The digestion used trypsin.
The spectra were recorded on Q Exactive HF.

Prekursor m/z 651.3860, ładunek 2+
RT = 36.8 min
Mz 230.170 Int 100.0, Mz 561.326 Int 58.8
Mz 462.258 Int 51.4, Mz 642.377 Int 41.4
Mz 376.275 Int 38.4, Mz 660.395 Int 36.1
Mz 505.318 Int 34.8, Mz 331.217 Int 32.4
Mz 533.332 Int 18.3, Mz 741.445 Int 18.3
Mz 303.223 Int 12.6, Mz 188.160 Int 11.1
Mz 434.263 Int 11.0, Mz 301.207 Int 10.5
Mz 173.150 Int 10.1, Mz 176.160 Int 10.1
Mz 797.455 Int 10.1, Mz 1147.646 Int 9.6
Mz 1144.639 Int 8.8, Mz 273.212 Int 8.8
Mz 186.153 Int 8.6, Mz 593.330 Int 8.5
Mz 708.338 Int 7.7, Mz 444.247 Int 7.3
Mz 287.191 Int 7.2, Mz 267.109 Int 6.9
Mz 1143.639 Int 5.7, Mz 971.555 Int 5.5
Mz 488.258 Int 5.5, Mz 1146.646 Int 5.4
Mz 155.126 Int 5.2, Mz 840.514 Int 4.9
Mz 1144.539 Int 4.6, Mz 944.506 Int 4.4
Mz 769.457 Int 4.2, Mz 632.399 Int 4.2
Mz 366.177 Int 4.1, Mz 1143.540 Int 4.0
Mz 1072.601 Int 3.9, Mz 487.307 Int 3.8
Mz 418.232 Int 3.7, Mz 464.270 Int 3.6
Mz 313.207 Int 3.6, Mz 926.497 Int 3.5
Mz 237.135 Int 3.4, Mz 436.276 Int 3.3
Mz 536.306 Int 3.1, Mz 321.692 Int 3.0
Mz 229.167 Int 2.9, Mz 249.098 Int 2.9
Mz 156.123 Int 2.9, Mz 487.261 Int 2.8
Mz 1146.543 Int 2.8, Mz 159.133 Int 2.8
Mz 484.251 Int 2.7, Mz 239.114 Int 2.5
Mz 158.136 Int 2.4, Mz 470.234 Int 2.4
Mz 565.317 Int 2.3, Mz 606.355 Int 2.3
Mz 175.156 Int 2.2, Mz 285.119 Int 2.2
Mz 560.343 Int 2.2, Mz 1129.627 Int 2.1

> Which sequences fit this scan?
(tmt)-TMVVHEK(tmt)
Probability: 99%

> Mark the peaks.
whole tag	230.170
b3+	561.326
b2+	462.258
y3+	642.377
y1+	376.275
b4+	660.395
y2+	505.318
b1+	331.217
a3+	533.332
y4+	741.445
a1+	303.223
a2+	434.263
b5+	797.455
b2-H2O+	444.247
HE internal	267.109
y6+	971.555
y5+	840.514
a5+	769.457
a4+	632.399
VHE internal	366.177
y2-H2O+	487.307
b6+	926.497
VH internal	237.135
HE-H2O internal	249.098
HE-CO internal	239.114

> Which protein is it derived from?
Superoxide dismutase [Cu-Zn] (Sod1, P08228), residues 117 to 123.

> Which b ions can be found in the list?
b1, b2, b3, b4, b5 and b6.

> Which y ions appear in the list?
y1, y2, y3, y4, y5 and y6.